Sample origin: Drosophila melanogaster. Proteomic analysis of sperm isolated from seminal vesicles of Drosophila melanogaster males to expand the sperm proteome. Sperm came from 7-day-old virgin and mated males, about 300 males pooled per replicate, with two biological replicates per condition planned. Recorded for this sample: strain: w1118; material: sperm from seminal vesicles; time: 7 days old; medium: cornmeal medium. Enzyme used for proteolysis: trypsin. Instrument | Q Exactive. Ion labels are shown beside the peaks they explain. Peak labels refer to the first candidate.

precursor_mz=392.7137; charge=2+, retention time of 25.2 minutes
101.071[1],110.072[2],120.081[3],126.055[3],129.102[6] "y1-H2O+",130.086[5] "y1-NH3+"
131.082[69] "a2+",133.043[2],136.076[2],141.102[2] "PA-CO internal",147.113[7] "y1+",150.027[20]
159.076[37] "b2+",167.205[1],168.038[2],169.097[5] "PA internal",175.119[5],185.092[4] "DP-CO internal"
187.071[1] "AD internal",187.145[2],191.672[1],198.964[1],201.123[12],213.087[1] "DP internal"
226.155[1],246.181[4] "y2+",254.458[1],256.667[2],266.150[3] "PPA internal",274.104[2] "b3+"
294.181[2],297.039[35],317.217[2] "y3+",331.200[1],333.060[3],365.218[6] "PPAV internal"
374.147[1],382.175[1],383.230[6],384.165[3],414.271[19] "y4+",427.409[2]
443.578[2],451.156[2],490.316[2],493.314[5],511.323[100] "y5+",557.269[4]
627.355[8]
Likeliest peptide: SADPPAVK
Confidence: 99%
Chemical formula: C34H57N9O12
Precursor error: +0.2 ppm
Share of listed intensity explained: 66%
Bond coverage: 6 of 7
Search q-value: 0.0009
Neutral mass: 783.413 Da
Residues the ladder does not order: S1-A2